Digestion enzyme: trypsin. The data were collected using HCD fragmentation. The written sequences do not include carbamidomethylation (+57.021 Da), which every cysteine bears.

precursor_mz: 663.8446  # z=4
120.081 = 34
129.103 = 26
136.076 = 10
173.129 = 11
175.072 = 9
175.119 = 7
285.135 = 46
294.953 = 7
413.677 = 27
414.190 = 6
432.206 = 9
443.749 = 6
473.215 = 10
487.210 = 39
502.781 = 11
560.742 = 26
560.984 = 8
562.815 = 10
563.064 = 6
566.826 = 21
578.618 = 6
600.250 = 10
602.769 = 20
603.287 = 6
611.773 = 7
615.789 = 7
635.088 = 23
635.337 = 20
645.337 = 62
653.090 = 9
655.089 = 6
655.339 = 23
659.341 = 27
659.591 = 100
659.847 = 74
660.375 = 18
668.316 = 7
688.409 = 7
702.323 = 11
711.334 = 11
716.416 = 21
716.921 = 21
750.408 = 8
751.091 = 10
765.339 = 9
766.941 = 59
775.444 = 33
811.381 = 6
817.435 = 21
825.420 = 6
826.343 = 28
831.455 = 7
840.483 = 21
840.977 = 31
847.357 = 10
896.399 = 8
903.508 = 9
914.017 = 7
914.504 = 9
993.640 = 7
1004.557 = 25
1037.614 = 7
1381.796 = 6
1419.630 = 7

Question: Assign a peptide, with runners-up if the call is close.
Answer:
* DSSDQRHFFTLSVKTQSGTKNLR, 0.99

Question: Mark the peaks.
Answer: Imm-F = 120.081 | a2 = 175.072 | y1 = 175.119 | HF internal = 285.135 | b7(2+) = 413.677 | HFF internal = 432.206 | y8-NH3(2+) = 443.749 | b8(2+) = 487.210 | y9(2+) = 502.781 | b9(2+) = 560.742 | y10(2+) = 566.826 | y22(4+) = 635.088 | y22(4+) isotope = 635.337 | prec-H2O(4+) = 659.341 | prec-NH3(4+) = 659.591 | prec-NH3(4+) isotope = 659.847 | y6 = 688.409 | b12-H2O(2+) = 702.323 | b12(2+) = 711.334 | y13(2+) = 716.416 | y13(2+) isotope = 716.921 | y14(2+) = 766.941 | y7 = 775.444 | y21(3+) = 817.435 | b7 = 826.343 | y15(2+) = 840.483 | y15(2+) isotope = 840.977 | y8 = 903.508 | y16(2+) = 914.017 | y9 = 1004.557